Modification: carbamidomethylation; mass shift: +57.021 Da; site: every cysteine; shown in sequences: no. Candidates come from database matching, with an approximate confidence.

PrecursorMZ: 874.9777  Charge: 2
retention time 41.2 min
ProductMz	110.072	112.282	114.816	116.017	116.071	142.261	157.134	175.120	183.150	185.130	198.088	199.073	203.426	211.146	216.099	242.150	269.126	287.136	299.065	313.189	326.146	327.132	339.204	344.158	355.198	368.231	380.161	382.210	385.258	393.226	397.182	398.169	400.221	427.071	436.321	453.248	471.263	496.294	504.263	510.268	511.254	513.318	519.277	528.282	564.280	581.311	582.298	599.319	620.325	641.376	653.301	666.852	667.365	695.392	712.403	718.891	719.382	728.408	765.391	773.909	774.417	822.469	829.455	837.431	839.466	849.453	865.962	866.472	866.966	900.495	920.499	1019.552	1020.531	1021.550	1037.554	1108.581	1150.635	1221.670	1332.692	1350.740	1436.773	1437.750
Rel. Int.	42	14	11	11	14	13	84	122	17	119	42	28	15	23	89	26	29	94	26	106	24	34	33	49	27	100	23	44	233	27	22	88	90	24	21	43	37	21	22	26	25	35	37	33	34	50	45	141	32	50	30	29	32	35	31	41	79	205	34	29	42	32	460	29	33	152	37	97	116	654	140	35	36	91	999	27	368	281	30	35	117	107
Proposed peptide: ALQSQALHATSQQPLR
Confidence: very strong
Molecular formula: C74H125N25O24; Theoretical neutral mass: 1747.9329 Da; Precursor error: +4.5 ppm; Intensity explained: 83%; Bond coverage: 14 of 15; Residues the ladder does not order: P14-L15
Ion assignments:
110.07: immonium H
157.13: a2
175.12: y1
183.15: int(PL-CO)
185.13: b2
198.09: int(QS-H2O)
211.15: int(PL)
216.10: int(QS)
242.15: int(LQ)
269.13: int(SQA-H2O)
287.14: int(SQA)
313.19: b3
326.15: int(QSQ-H2O)
339.20: int(QPL)
344.16: int(QSQ)
368.23: y3-NH3
382.21: b4-H2O
385.26: y3
393.23: int(ALHA)
400.22: b4
496.29: y4-NH3
510.27: b5-H2O
511.25: b5-NH3
513.32: y4
519.28: y9^2
528.28: b5
581.31: b6-H2O
582.30: b6-NH3
599.32: b6
641.38: y5
666.85: y12-NH3^2
712.40: b7
718.89: y13^2
728.41: y6
773.91: y14-H2O^2
774.42: y14-H2O^2 iso1
829.46: y7
839.47: y15^2
866.47: parent-NH3^2
866.97: parent-NH3^2 iso1
900.50: y8
920.50: b9
1019.55: y9-H2O
1020.53: y9-NH3
1021.55: b10
1037.55: y9
1108.58: b11
1150.64: y10
1221.67: y11
1436.77: y13

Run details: The analysed material came from Homo sapiens. Frag. method: HCD.